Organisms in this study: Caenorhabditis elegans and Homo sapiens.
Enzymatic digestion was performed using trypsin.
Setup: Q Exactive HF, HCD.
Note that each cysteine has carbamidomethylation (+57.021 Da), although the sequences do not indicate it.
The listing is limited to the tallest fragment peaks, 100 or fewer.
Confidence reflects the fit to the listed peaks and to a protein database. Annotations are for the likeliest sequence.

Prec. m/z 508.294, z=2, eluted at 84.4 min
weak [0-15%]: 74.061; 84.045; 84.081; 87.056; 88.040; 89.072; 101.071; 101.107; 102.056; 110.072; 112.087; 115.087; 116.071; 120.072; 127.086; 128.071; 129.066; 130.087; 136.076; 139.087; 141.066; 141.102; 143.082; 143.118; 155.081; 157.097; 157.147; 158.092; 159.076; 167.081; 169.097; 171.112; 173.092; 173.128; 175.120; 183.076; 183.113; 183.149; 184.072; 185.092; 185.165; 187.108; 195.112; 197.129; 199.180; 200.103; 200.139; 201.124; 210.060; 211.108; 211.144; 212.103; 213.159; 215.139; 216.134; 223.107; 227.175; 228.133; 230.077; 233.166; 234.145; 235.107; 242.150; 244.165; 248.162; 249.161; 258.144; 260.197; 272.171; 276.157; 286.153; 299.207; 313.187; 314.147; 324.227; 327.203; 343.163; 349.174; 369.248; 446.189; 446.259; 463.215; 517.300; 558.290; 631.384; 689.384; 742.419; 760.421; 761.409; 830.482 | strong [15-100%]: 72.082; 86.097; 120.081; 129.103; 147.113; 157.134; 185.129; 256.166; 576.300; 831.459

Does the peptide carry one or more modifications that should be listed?
No, none.

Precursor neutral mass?
1014.573 Da, calculated as (m/z − 1.00728) × 2.

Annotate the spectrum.
84.081: K-NH3 immonium
86.097: L/I immonium
87.056: N immonium
88.040: D immonium
101.107: K immonium
115.087: internal AA-CO
129.103: y1-H2O
130.087: y1-NH3
143.082: internal AA
147.113: y1
157.134: a2
185.129: b2
199.180: internal LL-CO
200.139: internal LN-CO
216.134: y2-H2O
227.175: internal LL
228.133: internal LN
230.077: internal ND
234.145: y2
256.166: b3
299.207: a4
327.203: b4
343.163: internal LND
349.174: y3
369.248: internal LAAL
446.189: y4-NH3
463.215: y4
558.290: y5-H2O
576.300: y5
689.384: y6
760.421: y7
831.459: y8

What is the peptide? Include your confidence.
{"ALAALLNDSK": "99%"}

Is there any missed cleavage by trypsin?
No missed cleavages.

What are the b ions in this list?
b2, b3 and b4.

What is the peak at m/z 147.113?
m/z 147.113: y1, the last residue (K), charge 1+.